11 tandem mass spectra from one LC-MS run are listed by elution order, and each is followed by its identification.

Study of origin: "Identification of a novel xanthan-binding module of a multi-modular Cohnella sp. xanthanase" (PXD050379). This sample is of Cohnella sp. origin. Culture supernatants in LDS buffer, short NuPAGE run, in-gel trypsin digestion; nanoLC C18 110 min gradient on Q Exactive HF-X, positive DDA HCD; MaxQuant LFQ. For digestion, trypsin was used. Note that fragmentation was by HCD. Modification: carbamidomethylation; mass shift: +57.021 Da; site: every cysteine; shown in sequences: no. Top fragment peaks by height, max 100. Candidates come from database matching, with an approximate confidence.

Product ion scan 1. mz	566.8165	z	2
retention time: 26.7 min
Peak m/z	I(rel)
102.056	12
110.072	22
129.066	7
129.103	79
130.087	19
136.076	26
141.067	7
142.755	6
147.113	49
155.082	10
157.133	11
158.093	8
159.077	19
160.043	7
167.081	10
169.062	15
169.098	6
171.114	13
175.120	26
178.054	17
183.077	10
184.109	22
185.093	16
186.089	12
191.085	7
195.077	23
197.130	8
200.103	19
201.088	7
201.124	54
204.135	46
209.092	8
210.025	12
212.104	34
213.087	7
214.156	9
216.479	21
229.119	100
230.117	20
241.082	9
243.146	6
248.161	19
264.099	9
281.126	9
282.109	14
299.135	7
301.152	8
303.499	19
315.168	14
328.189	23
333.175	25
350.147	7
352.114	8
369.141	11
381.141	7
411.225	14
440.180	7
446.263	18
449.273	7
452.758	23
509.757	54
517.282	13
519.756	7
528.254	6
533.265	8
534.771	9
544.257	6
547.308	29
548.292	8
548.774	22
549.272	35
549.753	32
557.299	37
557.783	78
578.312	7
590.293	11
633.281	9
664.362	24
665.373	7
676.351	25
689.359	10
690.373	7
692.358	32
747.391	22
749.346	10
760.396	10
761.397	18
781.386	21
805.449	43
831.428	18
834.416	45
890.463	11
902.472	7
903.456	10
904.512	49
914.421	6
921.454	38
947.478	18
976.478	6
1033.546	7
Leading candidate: VEVLNESSKK (prob. 0.99)
Modified residues: none
Matched intensity: 27%
Bond coverage: 7 of 9
Annotation:
| m/z | ion |
|---|---|
| 102.056 | imm. E |
| 129.103 | y1-H2O |
| 130.087 | y1-NH3 |
| 147.113 | y1 |
| 201.124 | a2 |
| 229.119 | b2 |
| 328.189 | b3 |
| 449.273 | y4 |
| 452.758 | y8++ |
| 517.282 | y9++ |
| 578.312 | y5 |
| 692.358 | y6 |
| 805.449 | y7 |
| 904.512 | y8 |
| 1033.546 | y9 |

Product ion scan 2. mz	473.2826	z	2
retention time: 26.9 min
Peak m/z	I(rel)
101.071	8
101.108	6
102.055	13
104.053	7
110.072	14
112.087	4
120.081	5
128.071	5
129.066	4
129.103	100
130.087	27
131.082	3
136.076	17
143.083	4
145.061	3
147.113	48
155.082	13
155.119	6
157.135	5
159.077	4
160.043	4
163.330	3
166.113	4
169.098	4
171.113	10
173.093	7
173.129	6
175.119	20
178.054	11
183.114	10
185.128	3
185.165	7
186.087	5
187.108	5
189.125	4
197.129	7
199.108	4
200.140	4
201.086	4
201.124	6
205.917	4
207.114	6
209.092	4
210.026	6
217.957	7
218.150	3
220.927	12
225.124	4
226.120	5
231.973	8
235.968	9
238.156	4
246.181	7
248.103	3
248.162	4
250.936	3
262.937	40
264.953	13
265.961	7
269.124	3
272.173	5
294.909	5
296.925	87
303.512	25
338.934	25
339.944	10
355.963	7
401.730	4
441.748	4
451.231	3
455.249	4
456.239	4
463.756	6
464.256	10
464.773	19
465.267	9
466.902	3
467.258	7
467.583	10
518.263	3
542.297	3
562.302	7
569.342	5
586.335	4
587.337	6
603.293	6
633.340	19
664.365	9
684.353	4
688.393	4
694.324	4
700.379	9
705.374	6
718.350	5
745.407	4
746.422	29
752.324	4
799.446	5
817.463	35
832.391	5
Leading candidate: KAIANAMVK (prob. 0.99)
Modified residues: none
Matched intensity: 34%
Bond coverage: 7 of 8
Annotation:
| m/z | ion |
|---|---|
| 101.108 | a1 |
| 104.053 | imm. M |
| 129.103 | y1-H2O |
| 130.087 | y1-NH3 |
| 147.113 | y1 |
| 183.114 | b2-NH3 |
| 200.140 | b2 |
| 246.181 | y2 |
| 464.773 | prec-NH3++ |
| 562.302 | y5 |
| 569.342 | b6 |
| 633.340 | y6 |
| 700.379 | b7 |
| 746.422 | y7 |
| 799.446 | b8 |
| 817.463 | y8 |

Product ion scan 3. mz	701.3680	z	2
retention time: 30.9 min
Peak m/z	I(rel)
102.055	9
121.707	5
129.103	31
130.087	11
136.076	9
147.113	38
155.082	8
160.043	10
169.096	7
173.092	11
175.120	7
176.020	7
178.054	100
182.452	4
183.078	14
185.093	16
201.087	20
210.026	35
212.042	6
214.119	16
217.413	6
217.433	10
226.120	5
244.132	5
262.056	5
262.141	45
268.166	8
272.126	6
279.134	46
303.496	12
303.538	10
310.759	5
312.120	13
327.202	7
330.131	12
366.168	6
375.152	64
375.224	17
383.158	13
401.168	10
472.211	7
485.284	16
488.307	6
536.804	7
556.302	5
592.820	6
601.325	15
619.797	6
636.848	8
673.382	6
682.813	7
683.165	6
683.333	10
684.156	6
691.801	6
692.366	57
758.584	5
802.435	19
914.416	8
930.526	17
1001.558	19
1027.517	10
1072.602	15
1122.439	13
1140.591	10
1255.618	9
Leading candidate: EAEAAKENALIDK (prob. 0.99)
Modified residues: none
Matched intensity: 49%
Bond coverage: 11 of 12
Annotation:
| m/z | ion |
|---|---|
| 102.055 | a1 |
| 129.103 | y1-H2O |
| 130.087 | y1-NH3 |
| 147.113 | y1 |
| 173.092 | a2 |
| 183.078 | b2-H2O |
| 201.087 | b2 |
| 244.132 | y2-H2O |
| 262.141 | y2 |
| 272.126 | int(AEA) |
| 312.120 | b3-H2O |
| 330.131 | b3 |
| 375.224 | y3 |
| 383.158 | b4-H2O |
| 401.168 | b4 |
| 472.211 | b5 |
| 488.307 | y4 |
| 536.804 | y10++ |
| 592.820 | y11-NH3++ |
| 601.325 | y11++ |
| 619.797 | b12-NH3++ |
| 636.848 | y12++ |
| 673.382 | y6 |
| 692.366 | prec-H2O++ |
| 802.435 | y7 |
| 914.416 | b9 |
| 930.526 | y8 |
| 1001.558 | y9 |
| 1027.517 | b10 |
| 1072.602 | y10 |
| 1140.591 | b11 |
| 1255.618 | b12 |

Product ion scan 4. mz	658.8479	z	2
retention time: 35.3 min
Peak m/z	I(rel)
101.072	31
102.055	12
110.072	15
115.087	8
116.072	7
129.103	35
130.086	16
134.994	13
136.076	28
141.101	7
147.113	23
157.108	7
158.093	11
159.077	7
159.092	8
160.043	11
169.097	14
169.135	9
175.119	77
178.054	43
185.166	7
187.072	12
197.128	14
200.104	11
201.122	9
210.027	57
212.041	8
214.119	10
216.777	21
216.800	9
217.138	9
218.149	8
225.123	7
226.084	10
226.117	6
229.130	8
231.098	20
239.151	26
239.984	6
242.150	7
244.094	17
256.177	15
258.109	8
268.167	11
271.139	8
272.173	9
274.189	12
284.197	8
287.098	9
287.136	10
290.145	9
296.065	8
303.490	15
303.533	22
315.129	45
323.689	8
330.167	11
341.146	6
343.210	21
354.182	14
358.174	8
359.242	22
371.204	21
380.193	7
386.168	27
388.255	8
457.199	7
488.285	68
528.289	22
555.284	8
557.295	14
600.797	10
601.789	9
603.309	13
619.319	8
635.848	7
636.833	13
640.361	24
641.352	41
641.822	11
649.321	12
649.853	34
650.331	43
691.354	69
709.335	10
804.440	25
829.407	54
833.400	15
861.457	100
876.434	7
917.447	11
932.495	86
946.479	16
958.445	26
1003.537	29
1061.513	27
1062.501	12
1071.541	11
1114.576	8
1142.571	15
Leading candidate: VRDLTEDELAR (prob. 0.99)
Modified residues: none
Matched intensity: 29%
Bond coverage: 8 of 10
Annotation:
| m/z | ion |
|---|---|
| 102.055 | imm. E |
| 157.108 | y1-H2O |
| 158.093 | y1-NH3 |
| 175.119 | y1 |
| 229.130 | y2-NH3 |
| 239.151 | b2-NH3 |
| 256.177 | b2 |
| 330.167 | int(DLT) |
| 343.210 | a3 |
| 354.182 | b3-NH3 |
| 359.242 | y3 |
| 371.204 | b3 |
| 488.285 | y4 |
| 600.797 | y10-NH3++ |
| 603.309 | y5 |
| 650.331 | prec-NH3++ |
| 829.407 | b7 |
| 833.400 | y7 |
| 946.479 | y8 |
| 958.445 | b8 |
| 1061.513 | y9 |
| 1071.541 | b9 |
| 1114.576 | a10 |
| 1142.571 | b10 |

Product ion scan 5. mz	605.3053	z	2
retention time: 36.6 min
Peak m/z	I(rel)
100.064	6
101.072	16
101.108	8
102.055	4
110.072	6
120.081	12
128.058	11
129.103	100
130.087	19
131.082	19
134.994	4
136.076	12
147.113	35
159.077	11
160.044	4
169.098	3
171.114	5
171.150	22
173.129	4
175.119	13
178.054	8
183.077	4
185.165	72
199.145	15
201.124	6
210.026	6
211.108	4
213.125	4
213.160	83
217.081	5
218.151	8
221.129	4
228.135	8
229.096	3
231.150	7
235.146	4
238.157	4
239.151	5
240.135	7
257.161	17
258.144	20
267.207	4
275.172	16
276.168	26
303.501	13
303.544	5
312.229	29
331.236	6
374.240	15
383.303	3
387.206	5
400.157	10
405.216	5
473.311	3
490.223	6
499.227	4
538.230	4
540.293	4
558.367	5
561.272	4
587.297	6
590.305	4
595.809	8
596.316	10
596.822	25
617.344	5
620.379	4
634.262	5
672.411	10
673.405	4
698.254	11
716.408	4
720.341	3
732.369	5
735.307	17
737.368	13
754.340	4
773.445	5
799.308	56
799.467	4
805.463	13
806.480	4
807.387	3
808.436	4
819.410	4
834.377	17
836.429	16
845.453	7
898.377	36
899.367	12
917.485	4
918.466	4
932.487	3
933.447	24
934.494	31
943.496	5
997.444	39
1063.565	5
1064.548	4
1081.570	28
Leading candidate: LVVVTCM[Oxidation]DTR (prob. 0.99)
Modified residues: oxidation on M7
Matched intensity: 37%
Bond coverage: 8 of 9
Annotation:
| m/z | ion |
|---|---|
| 175.119 | y1 |
| 185.165 | a2 |
| 213.160 | b2 |
| 276.168 | y2 |
| 312.229 | b3 |
| 400.157 | y6++ |
| 490.223 | y8-H2O++ |
| 499.227 | y8++ |
| 538.230 | y4 |
| 634.262 | y5-CH4SO |
| 698.254 | y5 |
| 735.307 | y6-CH4SO |
| 799.308 | y6 |
| 819.410 | b7 |
| 834.377 | y7-CH4SO |
| 898.377 | y7 |
| 933.447 | y8-CH4SO |
| 997.444 | y8 |

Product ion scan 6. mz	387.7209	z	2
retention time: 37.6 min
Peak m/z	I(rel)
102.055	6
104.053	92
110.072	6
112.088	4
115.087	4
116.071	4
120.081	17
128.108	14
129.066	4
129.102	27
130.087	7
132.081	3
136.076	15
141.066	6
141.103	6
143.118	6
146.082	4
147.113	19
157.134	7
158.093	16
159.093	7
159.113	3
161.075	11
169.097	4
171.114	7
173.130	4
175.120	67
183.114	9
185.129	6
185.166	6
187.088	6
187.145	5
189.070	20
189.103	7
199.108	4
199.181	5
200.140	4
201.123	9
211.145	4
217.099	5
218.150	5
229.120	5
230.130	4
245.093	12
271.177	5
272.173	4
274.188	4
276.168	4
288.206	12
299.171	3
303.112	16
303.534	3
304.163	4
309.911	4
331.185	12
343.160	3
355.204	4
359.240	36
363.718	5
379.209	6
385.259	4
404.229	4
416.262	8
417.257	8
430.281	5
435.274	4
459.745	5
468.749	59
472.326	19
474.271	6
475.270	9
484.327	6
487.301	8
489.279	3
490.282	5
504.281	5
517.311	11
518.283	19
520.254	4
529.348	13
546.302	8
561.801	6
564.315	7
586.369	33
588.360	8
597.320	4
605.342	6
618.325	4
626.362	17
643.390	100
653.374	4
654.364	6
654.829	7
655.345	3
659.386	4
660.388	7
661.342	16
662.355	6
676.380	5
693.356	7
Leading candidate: MGNLAIR (prob. 0.99)
Modified residues: none
Matched intensity: 44%
Bond coverage: 6 of 6
Annotation:
| m/z | ion |
|---|---|
| 104.053 | imm. M |
| 112.088 | imm. R-NH3 |
| 157.134 | int(LA-CO) |
| 158.093 | y1-NH3 |
| 161.075 | a2 |
| 175.120 | y1 |
| 185.129 | int(LA) |
| 189.070 | b2 |
| 271.177 | y2-NH3 |
| 288.206 | y2 |
| 299.171 | int(NLA) |
| 303.112 | b3 |
| 359.240 | y3 |
| 379.209 | prec-NH3++ |
| 472.326 | y4 |
| 586.369 | y5 |
| 626.362 | y6-NH3 |
| 643.390 | y6 |

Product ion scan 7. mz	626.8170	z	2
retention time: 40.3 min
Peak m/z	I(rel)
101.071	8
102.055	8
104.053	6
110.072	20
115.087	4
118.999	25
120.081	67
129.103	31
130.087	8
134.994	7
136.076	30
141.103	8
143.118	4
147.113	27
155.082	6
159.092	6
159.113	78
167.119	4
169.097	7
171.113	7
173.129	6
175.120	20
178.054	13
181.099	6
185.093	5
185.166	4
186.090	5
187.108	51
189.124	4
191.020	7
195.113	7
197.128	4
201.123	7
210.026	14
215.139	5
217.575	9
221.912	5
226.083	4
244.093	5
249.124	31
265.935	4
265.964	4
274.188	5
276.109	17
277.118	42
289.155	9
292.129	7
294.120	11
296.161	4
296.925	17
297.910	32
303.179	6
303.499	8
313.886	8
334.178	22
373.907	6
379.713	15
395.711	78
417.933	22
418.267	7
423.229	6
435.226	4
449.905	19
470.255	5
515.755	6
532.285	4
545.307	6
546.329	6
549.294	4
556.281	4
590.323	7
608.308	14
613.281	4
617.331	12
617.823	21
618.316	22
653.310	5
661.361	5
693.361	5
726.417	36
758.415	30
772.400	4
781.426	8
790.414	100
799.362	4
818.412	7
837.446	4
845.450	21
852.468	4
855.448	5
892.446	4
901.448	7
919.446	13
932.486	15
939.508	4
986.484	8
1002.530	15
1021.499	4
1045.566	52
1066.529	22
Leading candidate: SVFEPM[Oxidation]QTGIK (prob. 0.99)
Modified residues: oxidation on M6
Matched intensity: 42%
Bond coverage: 7 of 10
Annotation:
| m/z | ion |
|---|---|
| 101.071 | imm. Q |
| 102.055 | imm. E |
| 104.053 | imm. M |
| 120.081 | imm. F |
| 129.103 | y1-H2O |
| 130.087 | y1-NH3 |
| 147.113 | y1 |
| 159.113 | a2 |
| 169.097 | b2-H2O |
| 187.108 | b2 |
| 334.178 | b3 |
| 395.711 | y7++ |
| 418.267 | y4 |
| 546.329 | y5 |
| 693.361 | y6 |
| 726.417 | y7-CH4SO |
| 772.400 | y7-H2O |
| 790.414 | y7 |
| 901.448 | y8-H2O |
| 1002.530 | y9-CH4SO |
| 1066.529 | y9 |

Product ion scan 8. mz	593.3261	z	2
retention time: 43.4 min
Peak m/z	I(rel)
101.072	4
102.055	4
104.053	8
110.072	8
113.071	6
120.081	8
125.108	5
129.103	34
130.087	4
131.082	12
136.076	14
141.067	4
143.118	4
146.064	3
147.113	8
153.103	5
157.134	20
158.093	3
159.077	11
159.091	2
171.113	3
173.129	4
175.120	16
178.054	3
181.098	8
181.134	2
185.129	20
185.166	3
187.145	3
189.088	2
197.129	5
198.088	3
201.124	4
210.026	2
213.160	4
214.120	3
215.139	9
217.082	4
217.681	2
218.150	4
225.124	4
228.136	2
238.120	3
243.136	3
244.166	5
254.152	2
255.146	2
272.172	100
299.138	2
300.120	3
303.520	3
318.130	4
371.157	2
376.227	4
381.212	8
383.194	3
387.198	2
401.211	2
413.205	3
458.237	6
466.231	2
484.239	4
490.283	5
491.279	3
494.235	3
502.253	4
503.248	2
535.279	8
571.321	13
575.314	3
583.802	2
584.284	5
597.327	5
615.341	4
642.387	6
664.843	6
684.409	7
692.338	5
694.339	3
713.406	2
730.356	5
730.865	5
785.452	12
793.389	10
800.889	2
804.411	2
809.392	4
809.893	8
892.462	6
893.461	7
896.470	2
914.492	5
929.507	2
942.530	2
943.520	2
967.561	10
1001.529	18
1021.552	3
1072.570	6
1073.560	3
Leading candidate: IASETLLADPR (prob. 0.90)
Modified residues: none
Matched intensity: 50%
Bond coverage: 9 of 10
Annotation:
| m/z | ion |
|---|---|
| 102.055 | imm. E |
| 131.082 | int(AS-CO) |
| 141.067 | int(AS-H2O) |
| 157.134 | a2 |
| 158.093 | y1-NH3 |
| 159.077 | int(AS) |
| 175.120 | y1 |
| 185.129 | b2 |
| 187.145 | int(TL-CO) |
| 189.088 | int(SE-CO) |
| 197.129 | int(TL-H2O) |
| 215.139 | int(TL) |
| 217.082 | int(SE) |
| 244.166 | a3 |
| 254.152 | b3-H2O |
| 255.146 | y2-NH3 |
| 272.172 | y2 |
| 300.120 | int(SET-H2O) |
| 318.130 | int(SET) |
| 383.194 | b4-H2O |
| 387.198 | y3 |
| 401.211 | b4 |
| 458.237 | y4 |
| 484.239 | b5-H2O |
| 502.253 | b5 |
| 571.321 | y5 |
| 597.327 | b6-H2O |
| 615.341 | b6 |
| 684.409 | y6 |
| 785.452 | y7 |
| 896.470 | b9-H2O |
| 914.492 | b9 |
| 1001.529 | y9 |
| 1072.570 | y10 |

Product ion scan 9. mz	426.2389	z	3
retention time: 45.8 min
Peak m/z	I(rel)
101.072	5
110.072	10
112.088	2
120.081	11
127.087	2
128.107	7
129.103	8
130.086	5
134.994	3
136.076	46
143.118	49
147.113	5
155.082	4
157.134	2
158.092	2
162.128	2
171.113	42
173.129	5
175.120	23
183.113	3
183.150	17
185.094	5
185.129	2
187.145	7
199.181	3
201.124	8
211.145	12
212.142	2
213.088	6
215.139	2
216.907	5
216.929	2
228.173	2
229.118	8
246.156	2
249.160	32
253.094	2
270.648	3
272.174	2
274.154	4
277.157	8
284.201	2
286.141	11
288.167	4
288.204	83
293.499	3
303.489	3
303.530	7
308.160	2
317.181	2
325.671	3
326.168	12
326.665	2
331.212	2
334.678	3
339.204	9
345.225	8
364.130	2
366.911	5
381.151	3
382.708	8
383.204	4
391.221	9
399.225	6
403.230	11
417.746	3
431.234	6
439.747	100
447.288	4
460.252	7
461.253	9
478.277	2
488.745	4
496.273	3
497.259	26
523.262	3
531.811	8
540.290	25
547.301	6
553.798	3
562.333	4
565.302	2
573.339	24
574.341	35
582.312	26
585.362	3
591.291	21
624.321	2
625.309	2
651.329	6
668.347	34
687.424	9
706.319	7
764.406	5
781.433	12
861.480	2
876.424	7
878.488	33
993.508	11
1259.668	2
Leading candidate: LGIDPLQHDIR (prob. 0.99)
Modified residues: none
Matched intensity: 65%
Bond coverage: 10 of 10
Annotation:
| m/z | ion |
|---|---|
| 101.072 | imm. Q |
| 110.072 | imm. H |
| 112.088 | imm. R-NH3 |
| 143.118 | a2 |
| 158.092 | y1-NH3 |
| 171.113 | b2 |
| 175.120 | y1 |
| 183.150 | int(PL-CO) |
| 185.094 | int(DP-CO) |
| 201.124 | int(ID-CO) |
| 211.145 | int(PL) |
| 213.088 | int(DP) |
| 229.118 | int(ID) |
| 253.094 | int(HD) |
| 270.648 | y4++ |
| 284.201 | b3 |
| 286.141 | int(GID) |
| 288.204 | y2 |
| 325.671 | y5-H2O++ |
| 326.168 | y5-NH3++ |
| 334.678 | y5++ |
| 339.204 | int(PLQ) |
| 381.151 | int(QHD) |
| 382.708 | y6-NH3++ |
| 391.221 | y6++ |
| 399.225 | b4 |
| 403.230 | y3 |
| 431.234 | y7-NH3++ |
| 439.747 | y7++ |
| 488.745 | y8-NH3++ |
| 496.273 | b5 |
| 497.259 | y8++ |
| 523.262 | y4-NH3 |
| 540.290 | y4 |
| 553.798 | y9++ |
| 582.312 | y10++ |
| 591.291 | int(PLQHD) |
| 651.329 | y5-NH3 |
| 668.347 | y5 |
| 764.406 | y6-NH3 |
| 781.433 | y6 |
| 878.488 | y7 |
| 993.508 | y8 |

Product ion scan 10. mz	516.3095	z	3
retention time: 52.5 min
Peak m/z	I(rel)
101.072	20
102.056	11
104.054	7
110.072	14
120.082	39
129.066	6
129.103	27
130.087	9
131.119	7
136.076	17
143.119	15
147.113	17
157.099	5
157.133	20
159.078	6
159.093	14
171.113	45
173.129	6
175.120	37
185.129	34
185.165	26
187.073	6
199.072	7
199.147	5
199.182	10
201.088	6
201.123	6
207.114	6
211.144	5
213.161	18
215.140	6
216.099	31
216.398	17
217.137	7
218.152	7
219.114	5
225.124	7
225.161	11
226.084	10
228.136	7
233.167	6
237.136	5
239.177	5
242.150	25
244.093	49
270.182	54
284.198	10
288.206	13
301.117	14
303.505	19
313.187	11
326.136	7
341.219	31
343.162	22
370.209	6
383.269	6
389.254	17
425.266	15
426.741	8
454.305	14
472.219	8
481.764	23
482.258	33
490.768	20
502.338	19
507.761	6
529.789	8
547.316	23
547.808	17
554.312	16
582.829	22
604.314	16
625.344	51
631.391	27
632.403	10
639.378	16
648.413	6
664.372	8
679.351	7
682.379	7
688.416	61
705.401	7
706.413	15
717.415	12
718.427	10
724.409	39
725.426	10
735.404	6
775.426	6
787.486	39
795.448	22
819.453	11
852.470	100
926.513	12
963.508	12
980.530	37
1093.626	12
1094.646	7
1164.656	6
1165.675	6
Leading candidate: IGVLALQGAVAEHIR (prob. 0.99)
Modified residues: none
Matched intensity: 56%
Bond coverage: 14 of 14
Annotation:
| m/z | ion |
|---|---|
| 101.072 | imm. Q |
| 102.056 | imm. E |
| 110.072 | imm. H |
| 129.066 | int(GA) |
| 129.103 | int(GV-CO) |
| 143.119 | a2 |
| 157.099 | int(GV) |
| 157.133 | int(LA-CO) |
| 171.113 | b2 |
| 175.120 | y1 |
| 185.129 | int(LA) |
| 185.165 | int(VL-CO) |
| 201.088 | int(AE) |
| 213.161 | int(VL) |
| 228.136 | int(GAV) |
| 242.150 | int(LQ) |
| 270.182 | b3 |
| 284.198 | int(VLA) |
| 288.206 | y2 |
| 313.187 | int(ALQ) |
| 341.219 | int(GVLA) |
| 370.209 | int(ALQG) |
| 383.269 | b4 |
| 425.266 | y3 |
| 426.741 | y8++ |
| 454.305 | b5 |
| 481.764 | y9-H2O++ |
| 482.258 | y9-NH3++ |
| 490.768 | y9++ |
| 547.316 | y10++ |
| 554.312 | y4 |
| 582.829 | y11++ |
| 625.344 | y5 |
| 639.378 | y12++ |
| 706.413 | y6-H2O |
| 717.415 | y14++ |
| 724.409 | y6 |
| 795.448 | y7 |
| 852.470 | y8 |
| 963.508 | y9-NH3 |
| 980.530 | y9 |
| 1093.626 | y10 |
| 1164.656 | y11 |

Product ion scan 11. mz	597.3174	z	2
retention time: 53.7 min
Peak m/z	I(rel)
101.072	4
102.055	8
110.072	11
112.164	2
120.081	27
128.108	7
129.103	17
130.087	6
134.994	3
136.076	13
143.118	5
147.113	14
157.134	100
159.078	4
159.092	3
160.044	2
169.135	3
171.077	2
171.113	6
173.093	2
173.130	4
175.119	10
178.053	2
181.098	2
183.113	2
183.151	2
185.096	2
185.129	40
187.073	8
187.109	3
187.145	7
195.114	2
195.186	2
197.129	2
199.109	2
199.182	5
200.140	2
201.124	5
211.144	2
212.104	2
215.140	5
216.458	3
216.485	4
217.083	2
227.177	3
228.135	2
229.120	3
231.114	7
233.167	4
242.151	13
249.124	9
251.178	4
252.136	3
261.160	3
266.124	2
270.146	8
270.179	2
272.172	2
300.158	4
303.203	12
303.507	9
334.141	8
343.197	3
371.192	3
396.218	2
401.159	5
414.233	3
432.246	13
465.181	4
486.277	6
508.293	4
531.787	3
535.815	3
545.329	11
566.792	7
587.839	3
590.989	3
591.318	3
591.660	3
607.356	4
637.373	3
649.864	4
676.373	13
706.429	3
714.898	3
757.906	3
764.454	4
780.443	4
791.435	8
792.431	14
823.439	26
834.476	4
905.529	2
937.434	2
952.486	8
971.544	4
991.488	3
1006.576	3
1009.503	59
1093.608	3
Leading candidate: ALGEFMIEGVK (prob. 0.99)
Modified residues: none
Matched intensity: 58%
Bond coverage: 8 of 10
Annotation:
| m/z | ion |
|---|---|
| 102.055 | imm. E |
| 120.081 | imm. F |
| 129.103 | y1-H2O |
| 130.087 | y1-NH3 |
| 143.118 | int(LG-CO) |
| 147.113 | y1 |
| 157.134 | a2 |
| 159.078 | int(GE-CO) |
| 171.113 | int(LG) |
| 185.129 | b2 |
| 187.073 | int(GE) |
| 242.151 | b3 |
| 300.158 | int(LGE) |
| 303.203 | y3 |
| 334.141 | int(GEF) |
| 343.197 | a4 |
| 371.192 | b4 |
| 414.233 | y4-H2O |
| 432.246 | y4 |
| 465.181 | int(GEFM) |
| 545.329 | y5 |
| 676.373 | y6 |
| 823.439 | y7 |
| 952.486 | y8 |
| 991.488 | y9-H2O |
| 1009.503 | y9 |